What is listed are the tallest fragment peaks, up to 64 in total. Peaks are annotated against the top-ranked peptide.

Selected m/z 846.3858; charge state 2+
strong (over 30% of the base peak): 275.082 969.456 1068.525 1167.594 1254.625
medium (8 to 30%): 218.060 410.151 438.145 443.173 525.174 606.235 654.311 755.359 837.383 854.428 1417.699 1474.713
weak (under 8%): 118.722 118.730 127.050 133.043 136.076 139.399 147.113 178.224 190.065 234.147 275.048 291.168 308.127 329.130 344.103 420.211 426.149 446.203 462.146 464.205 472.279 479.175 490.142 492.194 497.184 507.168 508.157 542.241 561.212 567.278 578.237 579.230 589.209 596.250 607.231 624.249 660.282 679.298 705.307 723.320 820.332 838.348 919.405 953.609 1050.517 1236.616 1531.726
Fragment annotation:
y1	147.113
y2	234.147
y3	291.168
y4	420.211
y5	567.278
y6	654.311
y7	755.359
y8	854.428
y9	969.456
y10	1068.525
y11	1167.594
y12	1254.625
y13	1417.699
y14	1474.713
y15	1531.726
b2	218.060
b3	275.082
b4	438.145
b5	525.174
b6	624.249
b7	723.320
b8	838.348
y10-H2O	1050.517
y12-H2O	1236.616
b5-H2O	507.168
b6-H2O	606.235
b7-H2O	705.307
b8-H2O	820.332
b9-H2O	919.405
a1	133.043
a2	190.065
a4	410.151
a5	497.184
a6	596.250
p-H2O++	837.383
int. GYS	308.127
imm(Y)	136.076
Match: C[+57.0215]GGYSVVDVTSFEGSK 99%
Precursor mass error: +3.7 ppm
Share of listed intensity explained: 86%
Bond coverage: 15 of 15
Measured neutral mass: 1690.757 Da
Stretches of unproven order: none

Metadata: The origin of the sample is Mus musculus. Proteins were subjected to digestion with trypsin. Run on Orbitrap Fusion Lumos, fragmented with HCD.